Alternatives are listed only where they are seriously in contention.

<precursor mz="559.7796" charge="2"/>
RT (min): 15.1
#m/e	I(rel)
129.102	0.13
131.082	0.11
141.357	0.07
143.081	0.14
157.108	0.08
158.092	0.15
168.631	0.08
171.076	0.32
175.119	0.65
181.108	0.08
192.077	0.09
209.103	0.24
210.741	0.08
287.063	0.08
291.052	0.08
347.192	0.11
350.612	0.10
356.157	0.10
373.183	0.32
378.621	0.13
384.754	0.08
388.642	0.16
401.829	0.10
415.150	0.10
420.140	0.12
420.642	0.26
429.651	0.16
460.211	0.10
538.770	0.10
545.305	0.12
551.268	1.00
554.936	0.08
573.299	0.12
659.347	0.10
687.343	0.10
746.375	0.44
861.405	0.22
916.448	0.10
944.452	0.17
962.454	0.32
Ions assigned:
175.119: y1
659.347: y5
746.375: y6
861.405: y7
962.454: y8
373.183: b3
460.211: b4
573.299: b5
687.343: b6
157.108: y1-H2O
158.092: y1-NH3
356.157: b3-NH3
545.305: a5
551.268: prec-NH3++
Candidate: RTDSLNQER - 99%
Modified residues: none
Theoretical neutral mass: 1117.5476 Da
Intensity explained: 54%
Bonds covered: 7 of 8
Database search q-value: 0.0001
Order taken from the database: Q7-E8

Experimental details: The material is from Marchantia polymorpha. Digestion enzyme: trypsin. Instrument used: Orbitrap Exploris 480. Fragmentation used: HCD.